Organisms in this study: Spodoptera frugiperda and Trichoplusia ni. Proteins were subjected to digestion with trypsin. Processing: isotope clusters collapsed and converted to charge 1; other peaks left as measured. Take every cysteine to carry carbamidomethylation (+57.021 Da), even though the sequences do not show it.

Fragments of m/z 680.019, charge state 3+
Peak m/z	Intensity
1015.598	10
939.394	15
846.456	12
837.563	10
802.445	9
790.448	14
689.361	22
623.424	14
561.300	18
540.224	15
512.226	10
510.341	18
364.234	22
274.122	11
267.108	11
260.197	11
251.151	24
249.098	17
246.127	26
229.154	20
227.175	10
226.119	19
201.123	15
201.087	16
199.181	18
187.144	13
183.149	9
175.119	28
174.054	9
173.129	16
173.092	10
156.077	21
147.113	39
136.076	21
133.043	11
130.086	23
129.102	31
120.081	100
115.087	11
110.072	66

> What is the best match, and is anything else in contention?
1. CLEHPTSNFDTLIHLLK (0.99)

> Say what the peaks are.
Imm-H: 110.072
Imm-F: 120.081
y1-18: 129.102
y1-17: 130.086
a1: 133.043
y1: 147.113
y3^2: 187.144
int(LI-28): 199.181
int(LI): 227.175
a2: 246.127
int(EH-18): 249.098
int(IH): 251.151
y2: 260.197
int(EH): 267.108
b2: 274.122
int(LIH): 364.234
y4: 510.341
a4: 512.226
b4: 540.224
y5: 623.424
y7: 837.563
b8: 939.394

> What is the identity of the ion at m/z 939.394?
That's b8 at m/z 939.394, in other words the first 8 residues (CLEHPTSN), charge 1+.